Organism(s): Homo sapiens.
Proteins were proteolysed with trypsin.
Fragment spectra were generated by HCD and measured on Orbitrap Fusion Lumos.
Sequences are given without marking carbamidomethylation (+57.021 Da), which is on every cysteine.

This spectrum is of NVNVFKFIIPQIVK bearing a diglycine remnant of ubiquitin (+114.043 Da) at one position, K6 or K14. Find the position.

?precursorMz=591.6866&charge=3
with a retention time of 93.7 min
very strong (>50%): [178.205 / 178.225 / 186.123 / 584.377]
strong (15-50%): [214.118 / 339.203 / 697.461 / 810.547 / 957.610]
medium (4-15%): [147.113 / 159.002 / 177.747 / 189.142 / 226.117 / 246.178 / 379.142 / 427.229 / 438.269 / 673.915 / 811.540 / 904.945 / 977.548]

Localization to K6 is in line with y5+ at 584.377, y6+ at 697.461 and y8+ at 957.610; localization to K14 is not. K6 is the site: NVNVFK(+114.04)FIIPQIVK.

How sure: 99%
Interpreted peaks:
- y1+, 147.11
- y2+, 246.18
- y5+, 584.38
- y6+, 697.46
- y7+, 810.55
- y8+, 957.61
- y10++, 673.92
- b2+, 214.12
- b4+, 427.23
- a2+, 186.12
- int PQ, 226.12
- int IPQ, 339.20
- int PQIV, 438.27